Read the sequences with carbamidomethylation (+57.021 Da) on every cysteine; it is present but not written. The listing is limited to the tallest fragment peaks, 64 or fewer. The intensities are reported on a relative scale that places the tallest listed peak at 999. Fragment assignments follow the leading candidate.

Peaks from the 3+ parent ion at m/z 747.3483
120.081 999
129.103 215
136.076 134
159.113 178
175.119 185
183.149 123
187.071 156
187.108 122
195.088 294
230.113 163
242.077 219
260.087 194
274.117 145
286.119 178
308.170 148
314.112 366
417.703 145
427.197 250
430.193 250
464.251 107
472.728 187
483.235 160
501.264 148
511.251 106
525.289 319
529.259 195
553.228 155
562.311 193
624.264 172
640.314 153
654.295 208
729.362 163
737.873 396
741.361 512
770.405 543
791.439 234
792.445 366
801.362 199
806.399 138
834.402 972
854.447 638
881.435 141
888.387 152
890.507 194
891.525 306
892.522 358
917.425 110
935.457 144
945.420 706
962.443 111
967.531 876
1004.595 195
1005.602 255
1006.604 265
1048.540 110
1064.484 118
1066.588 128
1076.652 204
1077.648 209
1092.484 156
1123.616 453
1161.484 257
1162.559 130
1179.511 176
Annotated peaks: 553.228 is y(5) | 624.264 is y(6) +A | 834.402 is y(8) +PL | 417.703 is y(8) 2+ | 483.235 is b(4) | 654.295 is b(6) +GN | 801.362 is b(7) +F | 888.387 is b(8) +S | 945.420 is b(9) +G | 1092.484 is b(10) +F | 1179.511 is b(11) +S | 129.103 is y(1)-H2O | 187.108 is y(2)-NH3 | 770.405 is y(8)-CH4SO | 472.728 is y(9)-H2O 2+ | 917.425 is a(9) | 1064.484 is a(10) | 120.081 is Imm-F
What it could be:
- RNPDGNFSGFSVQPLADM[Oxidation]SGK [90%]
Molecular formula: C95H146N28O33S | Explained intensity: 33% | Backbone bonds with an ion: 10 of 20 | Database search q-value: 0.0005

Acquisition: The peptides result from digestion with trypsin. Instrument = Q Exactive; fragmentation = HCD.